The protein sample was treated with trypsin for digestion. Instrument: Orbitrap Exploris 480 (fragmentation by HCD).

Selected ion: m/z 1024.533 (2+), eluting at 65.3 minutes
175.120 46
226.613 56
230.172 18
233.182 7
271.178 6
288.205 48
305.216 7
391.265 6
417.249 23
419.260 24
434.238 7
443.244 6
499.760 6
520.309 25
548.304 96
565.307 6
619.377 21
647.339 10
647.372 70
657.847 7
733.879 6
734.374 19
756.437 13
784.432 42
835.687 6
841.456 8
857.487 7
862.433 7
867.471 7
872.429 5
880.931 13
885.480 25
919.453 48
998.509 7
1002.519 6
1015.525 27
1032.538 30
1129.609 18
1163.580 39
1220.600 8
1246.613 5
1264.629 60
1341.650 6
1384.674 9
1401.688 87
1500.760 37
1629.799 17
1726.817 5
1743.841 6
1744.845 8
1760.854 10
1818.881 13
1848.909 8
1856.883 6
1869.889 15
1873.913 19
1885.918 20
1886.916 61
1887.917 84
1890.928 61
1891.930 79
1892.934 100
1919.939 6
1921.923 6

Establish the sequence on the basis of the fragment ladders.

A neutral mass of 2047.051 Da follows from the precursor at m/z 1024.533 with charge 2+.

Starting from water plus a proton (19.018), the y series reads from the C-terminus:
y1 175.120: +156.102 = R
y2 288.205: +113.085 = L/I
y3 417.249: +129.044 = E
y5 647.339: +230.090 = possibly E + T, or M + V (order not shown)
y6 734.374: +87.035 = S
y7 862.433: +128.059 = Q
y8 919.453: +57.020 = G
y9 1032.538: +113.085 = L/I
y10 1163.580: +131.042 = M
y11 1264.629: +101.049 = T
y12 1401.688: +137.059 = H
y13 1500.760: +99.072 = V
y14 1629.799: +129.039 = E
From the final y ion to the full peptide (MH+): 418.26 = N with the terminal +304.21

b series, read from the N-terminus, starting from a proton (1.007):
b1 419.260: +418.253 = N with the terminal +304.21
b2 548.304: +129.044 = E
b3 647.372: +99.068 = V
b4 784.432: +137.060 = H
b5 885.480: +101.048 = T
b7 1129.609: +244.129 = possibly F + P, or L/I + M (order not shown)
b 1760.854: +631.245 = a gap (residues unknown)
The gap from the last b ion to the whole peptide (MH+, less water) is 269.19, which corresponds to possibly L/I + R (order not shown)

Result: (tmtpro)-NEVHTMLGQS<gap 230.090>ELR, incomplete where a mass is shown. Leu and Ile weigh the same, so both are written L.

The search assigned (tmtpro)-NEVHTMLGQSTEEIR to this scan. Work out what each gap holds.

- TE: calculated 230.090, observed 230.090
Its calculated mass is 2047.033 Da, and the precursor gives 2047.051.

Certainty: near certain, 99%
Fragment matches:
m/z 175.12: y1
m/z 271.18: y2-NH3
m/z 288.21: y2
m/z 305.22: intact tag
m/z 391.27: a1
m/z 417.25: y3
m/z 419.26: b1
m/z 520.31: a2
m/z 548.30: b2
m/z 565.31: b7²⁺
m/z 619.38: a3
m/z 647.34: y5
m/z 647.37: b3
m/z 657.85: b9²⁺
m/z 734.37: y6
m/z 756.44: a4
m/z 784.43: b4
m/z 857.49: a5
m/z 862.43: y7
m/z 867.47: b5-H2O
m/z 880.93: b13²⁺
m/z 885.48: b5
m/z 919.45: y8
m/z 998.51: b6-H2O
m/z 1015.53: parent-H2O²⁺
m/z 1032.54: y9
m/z 1129.61: b7
m/z 1163.58: y10
m/z 1246.61: y11-H2O
m/z 1264.63: y11
m/z 1401.69: y12
m/z 1500.76: y13
m/z 1629.80: y14
m/z 1743.84: b13-NH3
m/z 1744.85: b13-NH3+i
m/z 1760.85: b13